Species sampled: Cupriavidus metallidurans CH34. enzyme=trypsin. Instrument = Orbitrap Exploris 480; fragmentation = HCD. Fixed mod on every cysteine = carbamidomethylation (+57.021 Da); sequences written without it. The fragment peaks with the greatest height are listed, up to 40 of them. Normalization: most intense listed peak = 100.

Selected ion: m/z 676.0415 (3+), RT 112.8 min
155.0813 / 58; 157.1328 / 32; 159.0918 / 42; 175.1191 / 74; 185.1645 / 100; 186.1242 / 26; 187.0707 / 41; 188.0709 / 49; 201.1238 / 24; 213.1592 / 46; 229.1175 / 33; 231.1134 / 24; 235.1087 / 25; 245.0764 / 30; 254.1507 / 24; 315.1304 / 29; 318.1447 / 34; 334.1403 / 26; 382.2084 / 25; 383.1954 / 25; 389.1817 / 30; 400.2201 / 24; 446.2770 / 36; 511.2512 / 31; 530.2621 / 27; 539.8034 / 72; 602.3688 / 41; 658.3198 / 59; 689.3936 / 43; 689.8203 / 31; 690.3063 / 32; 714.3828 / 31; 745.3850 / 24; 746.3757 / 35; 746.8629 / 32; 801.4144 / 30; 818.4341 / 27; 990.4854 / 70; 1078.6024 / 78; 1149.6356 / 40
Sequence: VLPGYAYIAPGDSHLLLAR (low)
Measured neutral mass: 2025.103 Da
Peaks accounted for: {"175.1191": "y1", "1078.6024": "y10", "539.8034": "y10^2", "1149.6356": "y11", "213.1592": "b2", "185.1645": "a2", "318.1447": "int. PGY", "389.1817": "int. PGYA", "511.2512": "int. YAYI"}